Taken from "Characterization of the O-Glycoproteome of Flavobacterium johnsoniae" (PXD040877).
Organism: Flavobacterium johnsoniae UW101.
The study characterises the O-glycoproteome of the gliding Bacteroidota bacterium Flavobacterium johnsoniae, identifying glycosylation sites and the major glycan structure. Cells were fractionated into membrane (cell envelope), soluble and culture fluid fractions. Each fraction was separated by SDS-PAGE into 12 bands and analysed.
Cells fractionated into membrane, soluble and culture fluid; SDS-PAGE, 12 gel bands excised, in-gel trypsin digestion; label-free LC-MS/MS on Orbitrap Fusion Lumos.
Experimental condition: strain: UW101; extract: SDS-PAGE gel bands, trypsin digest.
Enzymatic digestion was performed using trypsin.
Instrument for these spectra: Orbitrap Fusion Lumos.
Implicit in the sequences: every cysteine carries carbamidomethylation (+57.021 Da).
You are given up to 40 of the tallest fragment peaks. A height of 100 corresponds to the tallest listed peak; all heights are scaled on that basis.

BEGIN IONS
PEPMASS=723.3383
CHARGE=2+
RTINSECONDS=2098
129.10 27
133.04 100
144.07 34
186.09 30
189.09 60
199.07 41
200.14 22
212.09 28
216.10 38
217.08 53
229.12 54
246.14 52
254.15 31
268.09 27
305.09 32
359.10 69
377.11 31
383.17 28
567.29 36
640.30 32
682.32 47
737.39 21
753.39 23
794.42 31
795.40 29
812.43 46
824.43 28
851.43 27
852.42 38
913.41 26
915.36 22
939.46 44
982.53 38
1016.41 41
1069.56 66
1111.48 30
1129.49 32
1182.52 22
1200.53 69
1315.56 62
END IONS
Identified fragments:
133.04,immonium C(cam)
186.09,internal AN
189.09,a2
199.07,b2-H2O
217.08,b2
229.12,y2-NH3
246.14,y2
305.09,internal CSG
359.10,b3-H2O
377.11,b3
383.17,internal GSHT
737.39,y7-H2O
794.42,y8-H2O
795.40,y8-NH3
812.43,y8
915.36,b9
982.53,y10
1016.41,b10
1069.56,y11
1111.48,b11-H2O
1129.49,b11
1182.52,b12-H2O
1200.53,b12
Candidate: DTCSGLGSHTLANL, probability 99%
Mods: only the fixed ones
Molecular formula: C58H96N18O23S
Matched intensity: 64%
Bonds covered: 8 of 13
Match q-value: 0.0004
Protein match: Endonuclease I (Fjoh_4721, A5FAP8)
Location: 521-534
Neutral mass: 1444.662 Da
Peptide ends: one end was not made by the enzyme
Residues whose order the peaks leave open: D1-T2, G5-L6, G7-H9, N13-L14